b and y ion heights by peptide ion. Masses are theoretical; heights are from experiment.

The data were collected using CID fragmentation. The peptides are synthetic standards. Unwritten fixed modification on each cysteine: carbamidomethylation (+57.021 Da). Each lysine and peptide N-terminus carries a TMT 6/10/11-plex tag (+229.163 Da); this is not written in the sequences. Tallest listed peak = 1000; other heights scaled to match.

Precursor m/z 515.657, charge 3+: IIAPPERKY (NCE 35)
- m/z: 182.081; Int: 20 y1
- m/z: 343.254; Int: 120 b1
- m/z: 348.224; Int: 200 y3 2+
- m/z: 412.745; Int: 20 y4 2+
- m/z: 456.338; Int: 210 b2
- m/z: 461.271; Int: 880 y5 2+
- m/z: 503.816; Int: 140 b7 2+
- m/z: 527.375; Int: 360 b3
- m/z: 539.339; Int: 110 y2
- m/z: 545.316; Int: 110 y7 2+
- m/z: 601.858; Int: 400 y8 2+
- m/z: 624.428; Int: 20 b4
- m/z: 682.445; Int: 200 b8 2+
- m/z: 695.440; Int: 1000 y3
- m/z: 850.524; Int: 60 b6
- m/z: 921.536; Int: 20 y5
- m/z: 1018.588; Int: 30 y6

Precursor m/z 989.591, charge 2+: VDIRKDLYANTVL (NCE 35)
- m/z: 329.239; Int: 30 b1
- m/z: 444.266; Int: 290 b2
- m/z: 557.350; Int: 60 b3
- m/z: 593.371; Int: 480 b6 2+
- m/z: 649.913; Int: 80 b7 2+
- m/z: 680.361; Int: 40 y6
- m/z: 711.419; Int: 60 y10 2+
- m/z: 713.451; Int: 40 b4
- m/z: 731.445; Int: 270 b8 2+
- m/z: 766.964; Int: 250 b9 2+
- m/z: 767.961; Int: 1000 y11 2+
- m/z: 793.445; Int: 50 y7
- m/z: 823.985; Int: 680 b10 2+
- m/z: 825.475; Int: 70 y12 2+
- m/z: 874.509; Int: 710 b11 2+
- m/z: 924.043; Int: 920 b12 2+
- m/z: 1070.709; Int: 20 b5
- m/z: 1185.736; Int: 310 b6
- m/z: 1265.730; Int: 30 y9
- m/z: 1298.820; Int: 30 b7
- m/z: 1421.831; Int: 30 y10
- m/z: 1461.883; Int: 30 b8
- m/z: 1532.920; Int: 40 b9
- m/z: 1534.915; Int: 190 y11
- m/z: 1646.963; Int: 20 b10
- m/z: 1649.942; Int: 40 y12

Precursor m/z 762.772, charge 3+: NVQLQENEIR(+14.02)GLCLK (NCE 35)
- m/z: 325.199; Int: 20 y3 2+
- m/z: 344.213; Int: 140 b1
- m/z: 376.276; Int: 110 y1
- m/z: 443.282; Int: 140 b2
- m/z: 489.360; Int: 70 y2
- m/z: 495.310; Int: 20 y6 2+
- m/z: 551.852; Int: 1000 y7 2+
- m/z: 571.340; Int: 200 b3
- m/z: 616.373; Int: 40 y8 2+
- m/z: 649.390; Int: 190 y3
- m/z: 673.395; Int: 360 y9 2+
- m/z: 684.424; Int: 150 b4
- m/z: 734.409; Int: 190 b10 2+
- m/z: 737.916; Int: 30 y10 2+
- m/z: 801.945; Int: 140 y11 2+
- m/z: 812.483; Int: 130 b5
- m/z: 819.496; Int: 390 y5
- m/z: 858.487; Int: 170 y12 2+
- m/z: 899.478; Int: 130 b13 2+
- m/z: 922.517; Int: 310 y13 2+
- m/z: 941.525; Int: 190 b6
- m/z: 956.020; Int: 90 b14 2+
- m/z: 972.051; Int: 380 y14 2+
- m/z: 989.613; Int: 30 y6
- m/z: 1055.568; Int: 100 b7
- m/z: 1184.611; Int: 340 b8
- m/z: 1297.695; Int: 30 b9
- m/z: 1467.812; Int: 10 b10

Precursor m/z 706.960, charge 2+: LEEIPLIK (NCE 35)
- m/z: 343.254; Int: 100 b1
- m/z: 376.276; Int: 230 y1
- m/z: 471.315; Int: 10 y6 2+
- m/z: 472.297; Int: 200 b2
- m/z: 489.360; Int: 120 y2
- m/z: 601.339; Int: 900 b3
- m/z: 602.444; Int: 90 y3
- m/z: 699.497; Int: 1000 y4
- m/z: 714.424; Int: 340 b4
- m/z: 811.476; Int: 40 b5
- m/z: 812.581; Int: 230 y5
- m/z: 924.560; Int: 120 b6
- m/z: 941.623; Int: 150 y6
- m/z: 1037.644; Int: 150 b7
- m/z: 1070.666; Int: 160 y7

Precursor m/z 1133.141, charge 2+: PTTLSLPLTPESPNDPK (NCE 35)
- m/z: 376.276; Int: 40 y1
- m/z: 428.271; Int: 20 b2
- m/z: 473.328; Int: 1000 y2
- m/z: 529.318; Int: 80 b3
- m/z: 588.355; Int: 10 y3
- m/z: 642.402; Int: 160 b4
- m/z: 702.398; Int: 10 y4
- m/z: 712.385; Int: 50 y11 2+
- m/z: 729.434; Int: 370 b5
- m/z: 799.451; Int: 100 y5
- m/z: 812.443; Int: 20 y13 2+
- m/z: 842.518; Int: 540 b6
- m/z: 886.483; Int: 110 y6
- m/z: 939.571; Int: 30 b7
- m/z: 1015.526; Int: 10 y7
- m/z: 1052.655; Int: 130 b8
- m/z: 1112.578; Int: 150 y8
- m/z: 1153.703; Int: 360 b9
- m/z: 1213.626; Int: 80 y9
- m/z: 1326.710; Int: 20 y10
- m/z: 1379.798; Int: 80 b11
- m/z: 1423.763; Int: 620 y11
- m/z: 1466.830; Int: 60 b12
- m/z: 1536.847; Int: 50 y12
- m/z: 1623.879; Int: 60 y13
- m/z: 1677.926; Int: 10 b14
- m/z: 1736.963; Int: 20 y14
- m/z: 1792.953; Int: 510 b15

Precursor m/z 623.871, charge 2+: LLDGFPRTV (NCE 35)
- m/z: 338.692; Int: 10 y6 2+
- m/z: 343.254; Int: 90 b1
- m/z: 456.338; Int: 70 b2
- m/z: 472.288; Int: 50 y4
- m/z: 514.808; Int: 150 b7 2+
- m/z: 565.332; Int: 40 b8 2+
- m/z: 571.365; Int: 1000 b3
- m/z: 628.387; Int: 40 b4
- m/z: 676.378; Int: 1000 y6
- m/z: 775.455; Int: 220 b5
- m/z: 791.405; Int: 80 y7
- m/z: 904.489; Int: 130 y8

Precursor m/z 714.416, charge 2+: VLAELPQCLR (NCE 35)
- m/z: 288.203; Int: 29 y2
- m/z: 329.239; Int: 485 b1
- m/z: 442.323; Int: 412 b2
- m/z: 448.234; Int: 29 y3
- m/z: 513.360; Int: 294 b3
- m/z: 550.300; Int: 15 y9 2+
- m/z: 576.292; Int: 44 y4
- m/z: 642.402; Int: 956 b4
- m/z: 673.345; Int: 618 y5
- m/z: 755.486; Int: 794 b5
- m/z: 786.429; Int: 691 y6
- m/z: 852.539; Int: 59 b6
- m/z: 915.472; Int: 338 y7
- m/z: 980.598; Int: 74 b7
- m/z: 986.509; Int: 574 y8
- m/z: 1099.593; Int: 1000 y9
- m/z: 1140.628; Int: 88 b8
- m/z: 1253.713; Int: 118 b9